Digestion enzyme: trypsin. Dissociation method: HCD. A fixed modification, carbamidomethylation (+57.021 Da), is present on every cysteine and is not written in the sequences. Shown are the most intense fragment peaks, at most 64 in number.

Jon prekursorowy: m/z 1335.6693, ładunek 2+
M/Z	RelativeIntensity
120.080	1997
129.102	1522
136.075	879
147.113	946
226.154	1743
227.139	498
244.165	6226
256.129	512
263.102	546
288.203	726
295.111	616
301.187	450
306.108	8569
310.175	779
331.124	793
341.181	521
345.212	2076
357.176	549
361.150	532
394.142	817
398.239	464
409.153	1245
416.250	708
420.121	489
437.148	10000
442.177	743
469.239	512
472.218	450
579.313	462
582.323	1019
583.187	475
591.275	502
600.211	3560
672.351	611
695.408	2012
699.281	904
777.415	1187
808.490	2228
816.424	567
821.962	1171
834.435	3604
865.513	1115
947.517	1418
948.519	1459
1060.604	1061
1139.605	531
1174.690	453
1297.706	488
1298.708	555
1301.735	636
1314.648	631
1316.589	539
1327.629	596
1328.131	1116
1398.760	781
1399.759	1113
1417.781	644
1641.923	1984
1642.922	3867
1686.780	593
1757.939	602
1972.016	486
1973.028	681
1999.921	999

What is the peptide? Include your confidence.
(carb)-DFMYVSQDPKDQLLLGPTYATPK (90%)

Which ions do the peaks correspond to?
120.080 (imm. F) | 129.102 (y1-H2O) | 136.075 (imm. Y) | 147.113 (y1) | 226.154 (y2-H2O) | 227.139 (y2-NH3) | 244.165 (y2) | 256.129 (int(GPT)) | 295.111 (int(MY)) | 306.108 (b2) | 331.124 (int(SQD)) | 341.181 (int(DPK)) | 345.212 (y3) | 357.176 (int(DQL)) | 398.239 (y4-H2O) | 409.153 (a3) | 416.250 (y4) | 437.148 (b3) | 442.177 (int(FMY)) | 469.239 (int(QDPK)) | 579.313 (y5) | 582.323 (int(PKDQL)) | 600.211 (b4) | 695.408 (int(PKDQLL)) | 699.281 (b5) | 777.415 (y7) | 816.424 (y8-H2O) | 834.435 (y8) | 947.517 (y9) | 948.519 (y9 iso1) | 1060.604 (y10) | 1301.735 (y12) | 1398.760 (y13-H2O) | 1399.759 (y13-H2O iso1) | 1641.923 (y15) | 1642.922 (y15 iso1)